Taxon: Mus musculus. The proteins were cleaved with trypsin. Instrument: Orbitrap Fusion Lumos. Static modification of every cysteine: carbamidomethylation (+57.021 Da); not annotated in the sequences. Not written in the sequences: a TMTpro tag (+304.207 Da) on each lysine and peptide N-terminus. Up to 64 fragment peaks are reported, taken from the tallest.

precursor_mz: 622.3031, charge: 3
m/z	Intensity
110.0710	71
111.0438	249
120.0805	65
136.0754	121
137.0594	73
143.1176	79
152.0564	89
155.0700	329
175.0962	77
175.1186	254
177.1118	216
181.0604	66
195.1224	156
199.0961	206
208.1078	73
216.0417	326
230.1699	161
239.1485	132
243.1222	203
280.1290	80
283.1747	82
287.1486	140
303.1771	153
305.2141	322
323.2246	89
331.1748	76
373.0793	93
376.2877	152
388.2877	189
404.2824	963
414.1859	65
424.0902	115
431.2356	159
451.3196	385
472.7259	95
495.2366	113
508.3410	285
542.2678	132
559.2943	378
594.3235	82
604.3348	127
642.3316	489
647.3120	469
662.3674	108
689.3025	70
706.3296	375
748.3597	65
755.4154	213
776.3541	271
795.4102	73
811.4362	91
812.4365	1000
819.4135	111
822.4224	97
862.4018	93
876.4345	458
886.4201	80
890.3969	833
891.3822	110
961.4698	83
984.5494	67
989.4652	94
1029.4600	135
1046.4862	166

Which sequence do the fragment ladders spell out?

Converting the precursor at m/z 622.3031 (3+) to neutral mass gives 1863.887 Da.

y series, read from the C-terminus, beginning at water plus a proton (19.018):
y1 175.1186: +156.1008 = R
y2 303.1771: +128.0585 = Q
y3 431.2356: +128.0585 = Q
y4 559.2943: +128.0587 = Q
y5 706.3296: +147.0353 = M(+15.99)
y6 819.4135: +113.0839 = L/I
y7 876.4345: +57.0210 = G
Beyond the last y ion, up to the whole peptide (MH+): 988.46 = residues left unassigned

The b ladder begins at 1.007 (a proton) and is read from the N-terminus:
b1 404.2824: +403.2751 = V with the terminal +304.21
b2 647.3120: +243.0296 = Y(+79.97)
b3 776.3541: +129.0421 = E
b4 890.3969: +114.0428 = N
b5 989.4652: +99.0683 = V
b6 1046.4862: +57.0210 = G

The peptide comes out as VY[+79.9663]ENVGLM[+15.9949]QQQR, calculated mass 1863.887 Da. The ladders do not distinguish L from I.

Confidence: very strong
Fragment annotation: 136.08 [immonium Y]; 175.12 [y1]; 216.04 [immonium Y(ph)]; 303.18 [y2]; 305.21 [cleaved tag]; 373.08 [Y[+79.9663]E internal]; 376.29 [a1]; 404.28 [b1]; 431.24 [y3]; 542.27 [y4-NH3]; 559.29 [y4]; 642.33 [y5-CH4SO]; 647.31 [b2]; 689.30 [y5-NH3]; 706.33 [y5]; 748.36 [a3]; 755.42 [y6-CH4SO]; 776.35 [b3]; 812.44 [y7-CH4SO]; 819.41 [y6]; 862.40 [a4]; 876.43 [y7]; 890.40 [b4]; 961.47 [a5]; 989.47 [b5]; 1029.46 [b6-NH3]; 1046.49 [b6]